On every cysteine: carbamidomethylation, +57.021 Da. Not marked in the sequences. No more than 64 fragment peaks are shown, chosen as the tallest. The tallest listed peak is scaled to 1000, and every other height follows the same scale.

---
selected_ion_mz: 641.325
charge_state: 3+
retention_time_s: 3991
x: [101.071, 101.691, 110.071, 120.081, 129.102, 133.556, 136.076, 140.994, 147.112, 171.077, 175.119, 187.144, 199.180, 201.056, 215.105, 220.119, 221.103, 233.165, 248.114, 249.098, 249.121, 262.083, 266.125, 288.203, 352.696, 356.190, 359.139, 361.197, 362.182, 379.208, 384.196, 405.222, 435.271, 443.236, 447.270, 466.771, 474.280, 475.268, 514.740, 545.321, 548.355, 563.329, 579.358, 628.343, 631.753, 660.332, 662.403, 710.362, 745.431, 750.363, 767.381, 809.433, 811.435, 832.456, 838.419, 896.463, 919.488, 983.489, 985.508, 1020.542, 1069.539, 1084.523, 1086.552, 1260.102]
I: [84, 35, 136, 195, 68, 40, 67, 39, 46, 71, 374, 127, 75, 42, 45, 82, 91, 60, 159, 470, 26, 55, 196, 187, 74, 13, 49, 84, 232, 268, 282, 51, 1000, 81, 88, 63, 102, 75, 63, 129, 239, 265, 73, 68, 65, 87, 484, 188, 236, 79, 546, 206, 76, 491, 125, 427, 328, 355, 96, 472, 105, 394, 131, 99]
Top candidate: QHLIAM[Oxidation]GATSSM[Oxidation]NIFLR (firm, 99%)
Calculated mass: 1920.9550 Da | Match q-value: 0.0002 | Precursor neutral mass: 1920.953 Da
Annotated peaks:
  435.271 y3
  767.381 b7
  662.403 y5
  1020.542 y9-CH4SO
  249.098 b2-NH3
  896.463 y7
  175.119 y1
  983.489 y8
  384.196 b7²⁺
  379.208 b3
  563.329 b5
  548.355 y4
  745.431 y6-CH4SO
  362.182 b3-NH3
  809.433 y6
  266.125 b2
  120.081 F immonium
  710.362 b6
  288.203 y2
  248.114 b2-H2O
  110.071 H immonium
  545.321 b5-H2O
  838.419 b8
  474.280 b4-H2O
  101.071 a1
  361.197 b3-H2O
  750.363 b7-NH3
  475.268 b4-NH3
  262.083 M[Oxidation]N internal
  405.222 y6²⁺

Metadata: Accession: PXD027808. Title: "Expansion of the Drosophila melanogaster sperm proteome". The sample was obtained from Drosophila melanogaster. Sample details: strain: w1118; material: sperm from seminal vesicles; time: 7 days old; medium: cornmeal medium. The proteins were cleaved with trypsin. Source instrument: Q Exactive.